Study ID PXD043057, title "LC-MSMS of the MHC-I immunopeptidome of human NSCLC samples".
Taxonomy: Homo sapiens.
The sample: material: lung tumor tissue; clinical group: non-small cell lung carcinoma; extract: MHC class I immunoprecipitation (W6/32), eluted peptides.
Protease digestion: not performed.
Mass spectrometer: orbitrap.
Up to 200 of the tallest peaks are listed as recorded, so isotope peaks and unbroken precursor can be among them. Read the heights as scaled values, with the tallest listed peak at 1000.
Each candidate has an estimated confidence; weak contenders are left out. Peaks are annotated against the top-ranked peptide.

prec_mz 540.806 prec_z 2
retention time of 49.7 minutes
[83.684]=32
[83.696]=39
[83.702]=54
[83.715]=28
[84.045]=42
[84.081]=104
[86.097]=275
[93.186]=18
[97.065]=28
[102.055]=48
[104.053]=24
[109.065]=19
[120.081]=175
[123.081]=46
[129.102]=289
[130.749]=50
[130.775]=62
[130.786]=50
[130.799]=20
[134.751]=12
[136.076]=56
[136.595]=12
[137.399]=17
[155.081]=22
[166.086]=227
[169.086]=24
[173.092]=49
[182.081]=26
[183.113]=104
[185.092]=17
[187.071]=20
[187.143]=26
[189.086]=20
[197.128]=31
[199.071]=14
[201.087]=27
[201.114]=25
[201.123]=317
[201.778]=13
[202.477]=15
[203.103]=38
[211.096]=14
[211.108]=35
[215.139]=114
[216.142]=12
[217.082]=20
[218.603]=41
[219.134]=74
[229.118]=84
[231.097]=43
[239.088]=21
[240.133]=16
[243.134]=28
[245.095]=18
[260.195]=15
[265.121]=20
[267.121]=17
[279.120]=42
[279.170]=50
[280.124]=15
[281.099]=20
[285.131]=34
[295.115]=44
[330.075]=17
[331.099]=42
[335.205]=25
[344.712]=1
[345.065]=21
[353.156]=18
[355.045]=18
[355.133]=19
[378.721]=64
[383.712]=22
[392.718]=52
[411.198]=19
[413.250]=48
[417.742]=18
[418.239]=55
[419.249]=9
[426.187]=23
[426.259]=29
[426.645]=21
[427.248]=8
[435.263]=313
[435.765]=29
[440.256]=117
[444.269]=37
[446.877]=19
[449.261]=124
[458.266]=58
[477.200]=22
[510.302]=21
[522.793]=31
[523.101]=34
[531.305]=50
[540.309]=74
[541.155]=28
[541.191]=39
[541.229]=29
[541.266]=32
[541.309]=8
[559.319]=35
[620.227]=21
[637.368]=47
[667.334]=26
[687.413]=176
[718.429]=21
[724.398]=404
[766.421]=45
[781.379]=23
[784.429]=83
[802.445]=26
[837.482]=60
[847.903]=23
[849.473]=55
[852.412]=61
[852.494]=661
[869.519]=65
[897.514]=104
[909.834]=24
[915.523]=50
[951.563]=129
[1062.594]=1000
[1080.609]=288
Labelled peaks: 166.086 is y_1 +F, 279.170 is y_2 +L, 637.368 is y_5 +RTT, 724.398 is y_6 +S, 852.494 is y_7 +K, 951.563 is y_8 +V, 229.118 is b_2 +EV, 802.445 is b_7, 915.523 is b_8 +L, 458.266 is b_8^2+, 417.742 is y_7-H2O^2+, 418.239 is y_7-NH3^2+, 211.108 is b_2-H2O, 784.429 is b_7-H2O, 392.718 is b_7-H2O^2+, 897.514 is b_8-H2O, 449.261 is b_8-H2O^2+, 102.055 is a_1, 201.123 is a_2, 1080.609 is precursor, 84.045 is imm. E-H2O, 84.081 is imm. K-NH3, 86.097 is imm. L/I, 120.081 is imm. F
Suggested sequence: EVKSRTTLF
Assignment confidence: secure, 99%
Also possible: none
Modified residues: none
Monoisotopic mass: 1079.5975 Da
Intensity explained: 42%
Bond coverage: 6 of 8
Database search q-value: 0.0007
Protein match: Apoptosis-inducing factor 1, mitochondrial (AIFM1, O95831)
Protein positions: 276-284
Organism: Homo sapiens